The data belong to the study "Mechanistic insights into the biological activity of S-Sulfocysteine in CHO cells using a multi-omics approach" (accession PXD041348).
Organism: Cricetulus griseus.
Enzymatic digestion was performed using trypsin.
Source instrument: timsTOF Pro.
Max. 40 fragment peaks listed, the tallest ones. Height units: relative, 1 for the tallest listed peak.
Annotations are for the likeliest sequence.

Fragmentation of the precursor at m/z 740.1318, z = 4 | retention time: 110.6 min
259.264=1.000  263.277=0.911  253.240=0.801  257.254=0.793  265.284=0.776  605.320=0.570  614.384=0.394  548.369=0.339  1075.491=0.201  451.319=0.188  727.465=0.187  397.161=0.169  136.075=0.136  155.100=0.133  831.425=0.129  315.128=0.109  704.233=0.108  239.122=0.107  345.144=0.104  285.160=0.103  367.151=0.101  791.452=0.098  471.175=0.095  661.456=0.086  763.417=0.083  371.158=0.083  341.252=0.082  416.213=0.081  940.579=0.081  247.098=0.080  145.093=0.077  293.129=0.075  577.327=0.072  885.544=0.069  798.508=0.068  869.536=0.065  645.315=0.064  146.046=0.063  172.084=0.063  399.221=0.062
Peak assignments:
y1 +K[TMTpro] 451.319
y2 +Y 614.384
y3 +L 727.465
y4 +A 798.508
y5 +A 869.536
y6 +A 940.579
b3 +[TMTpro]-EGN 605.320
b5 +PE 831.425
b7 +ED 1075.491
a3 577.327
internal ADQ 315.128
internal PEED 471.175
imm. Y 136.075
Suggested sequence: [TMTpro]-EGNPEEDLTADQTNAQAAALYK[TMTpro] [high, 90%]
Theoretical neutral mass: 2956.4911 Da
Error: +2.4 ppm
Explained intensity: 26%
Bond coverage: 9 of 21